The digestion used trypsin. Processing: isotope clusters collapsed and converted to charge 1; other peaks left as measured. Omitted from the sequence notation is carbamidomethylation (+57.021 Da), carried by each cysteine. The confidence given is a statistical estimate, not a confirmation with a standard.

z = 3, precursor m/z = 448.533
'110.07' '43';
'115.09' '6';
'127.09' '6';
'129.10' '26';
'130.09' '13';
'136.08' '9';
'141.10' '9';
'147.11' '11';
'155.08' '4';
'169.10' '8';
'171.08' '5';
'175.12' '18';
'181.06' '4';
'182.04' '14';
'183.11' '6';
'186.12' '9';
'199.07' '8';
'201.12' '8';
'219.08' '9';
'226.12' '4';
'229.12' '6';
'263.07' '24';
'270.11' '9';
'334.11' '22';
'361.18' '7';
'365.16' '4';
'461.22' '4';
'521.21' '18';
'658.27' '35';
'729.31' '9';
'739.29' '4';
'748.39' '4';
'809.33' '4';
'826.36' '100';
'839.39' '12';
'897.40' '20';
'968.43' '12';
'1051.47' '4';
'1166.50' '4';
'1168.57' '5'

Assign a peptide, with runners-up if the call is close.
IDM(ox)AAPAHCGER
Posterior probability: 0.99
Not ruled out: n/a

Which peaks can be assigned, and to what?
175.12 = y1; 361.18 = y3; 521.21 = y4; 658.27 = y5; 729.31 = y6; 365.16 = y6++; 826.36 = y7; 897.40 = y8; 968.43 = y9; 229.12 = b2; 809.33 = y7-NH3; 1051.47 = y10-CH4SO; 1166.50 = y11-CH4SO; 201.12 = a2; 141.10 = internal-AP-CO; 169.10 = internal-AP; 219.08 = internal-M(ox)A; 263.07 = internal-DM(ox); 334.11 = internal-DM(ox)A; 110.07 = Imm-H

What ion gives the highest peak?
The peak at m/z 826.36 is the ion y7, which here means the last 7 residues (PAHCGER), charge 1+.

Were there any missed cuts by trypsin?
None were missed.

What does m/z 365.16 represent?
Ion: y6++. m/z: 365.16. Corresponds to the last 6 residues (AHCGER), charge 2+.

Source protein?
Probable aminopeptidase NPEPL1 isoform X1 (LOC118277556, A0A9R0DR62, Spodoptera frugiperda), residues 514 to 525 (shared; other genes: 1).